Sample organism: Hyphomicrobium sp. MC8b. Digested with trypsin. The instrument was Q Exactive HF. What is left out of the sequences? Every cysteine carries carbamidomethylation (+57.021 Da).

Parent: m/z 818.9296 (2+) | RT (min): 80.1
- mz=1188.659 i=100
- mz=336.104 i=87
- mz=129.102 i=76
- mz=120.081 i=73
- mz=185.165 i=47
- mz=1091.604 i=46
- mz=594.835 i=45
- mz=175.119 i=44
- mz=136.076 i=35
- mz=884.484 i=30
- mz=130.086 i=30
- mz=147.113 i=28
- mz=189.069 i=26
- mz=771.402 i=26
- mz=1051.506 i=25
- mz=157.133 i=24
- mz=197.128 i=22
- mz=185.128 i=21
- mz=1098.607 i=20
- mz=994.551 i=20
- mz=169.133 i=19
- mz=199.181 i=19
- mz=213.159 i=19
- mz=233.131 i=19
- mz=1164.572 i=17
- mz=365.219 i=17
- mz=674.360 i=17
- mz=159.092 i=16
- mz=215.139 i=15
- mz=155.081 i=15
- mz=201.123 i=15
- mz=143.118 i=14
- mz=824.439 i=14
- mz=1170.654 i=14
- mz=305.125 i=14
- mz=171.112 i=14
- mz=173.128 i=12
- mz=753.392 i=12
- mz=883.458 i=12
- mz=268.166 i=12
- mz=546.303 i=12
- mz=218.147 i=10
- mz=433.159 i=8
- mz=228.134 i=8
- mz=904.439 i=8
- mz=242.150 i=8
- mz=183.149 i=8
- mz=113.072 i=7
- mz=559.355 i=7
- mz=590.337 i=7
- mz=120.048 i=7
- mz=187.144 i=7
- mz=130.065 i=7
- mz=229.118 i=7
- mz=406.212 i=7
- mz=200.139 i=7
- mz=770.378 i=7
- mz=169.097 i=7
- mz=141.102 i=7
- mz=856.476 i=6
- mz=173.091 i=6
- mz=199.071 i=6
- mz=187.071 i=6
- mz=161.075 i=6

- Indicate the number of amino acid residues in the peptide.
  It has 16 residues.

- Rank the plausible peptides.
  GMM(ox)LPPGLSFTAISAK
Reliability: 0.90
Alternative assignments: GM(ox)MLPPGLSFTAISAK (0.05)

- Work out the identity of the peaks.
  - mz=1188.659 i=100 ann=y12
- mz=336.104 i=87 ann=b3
- mz=129.102 i=76 ann=y1-H2O
- mz=120.081 i=73 ann=immonium F
- mz=185.165 i=47 ann=unknown
- mz=1091.604 i=46 ann=y11
- mz=594.835 i=45 ann=y12 2+
- mz=175.119 i=44 ann=unknown
- mz=136.076 i=35 ann=unknown
- mz=884.484 i=30 ann=unknown
- mz=130.086 i=30 ann=y1-NH3
- mz=147.113 i=28 ann=y1
- mz=189.069 i=26 ann=b2
- mz=771.402 i=26 ann=unknown
- mz=1051.506 i=25 ann=unknown
- mz=157.133 i=24 ann=int(AI-CO)
- mz=197.128 i=22 ann=unknown
- mz=185.128 i=21 ann=int(AI)
- mz=1098.607 i=20 ann=unknown
- mz=994.551 i=20 ann=y10
- mz=169.133 i=19 ann=unknown
- mz=199.181 i=19 ann=unknown
- mz=213.159 i=19 ann=unknown
- mz=233.131 i=19 ann=unknown
- mz=1164.572 i=17 ann=unknown
- mz=365.219 i=17 ann=int(LPPG)
- mz=674.360 i=17 ann=unknown
- mz=159.092 i=16 ann=unknown
- mz=215.139 i=15 ann=unknown
- mz=155.081 i=15 ann=int(PG)
- mz=201.123 i=15 ann=y2-NH3
- mz=143.118 i=14 ann=int(GL-CO)
- mz=824.439 i=14 ann=y8
- mz=1170.654 i=14 ann=y12-H2O
- mz=305.125 i=14 ann=unknown
- mz=171.112 i=14 ann=int(GL)
- mz=173.128 i=12 ann=unknown
- mz=753.392 i=12 ann=unknown
- mz=883.458 i=12 ann=unknown
- mz=268.166 i=12 ann=int(PGL)
- mz=546.303 i=12 ann=y11 2+
- mz=218.147 i=10 ann=y2
- mz=433.159 i=8 ann=unknown
- mz=228.134 i=8 ann=unknown
- mz=904.439 i=8 ann=unknown
- mz=242.150 i=8 ann=unknown
- mz=183.149 i=8 ann=unknown
- mz=113.072 i=7 ann=unknown
- mz=559.355 i=7 ann=unknown
- mz=590.337 i=7 ann=unknown
- mz=120.048 i=7 ann=unknown
- mz=187.144 i=7 ann=unknown
- mz=130.065 i=7 ann=unknown
- mz=229.118 i=7 ann=unknown
- mz=406.212 i=7 ann=unknown
- mz=200.139 i=7 ann=y2-H2O
- mz=770.378 i=7 ann=unknown
- mz=169.097 i=7 ann=unknown
- mz=141.102 i=7 ann=unknown
- mz=856.476 i=6 ann=unknown
- mz=173.091 i=6 ann=int(TA)
- mz=199.071 i=6 ann=unknown
- mz=187.071 i=6 ann=unknown
- mz=161.075 i=6 ann=a2

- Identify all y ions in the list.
  y1, y2, y8, y10, y11 and y12.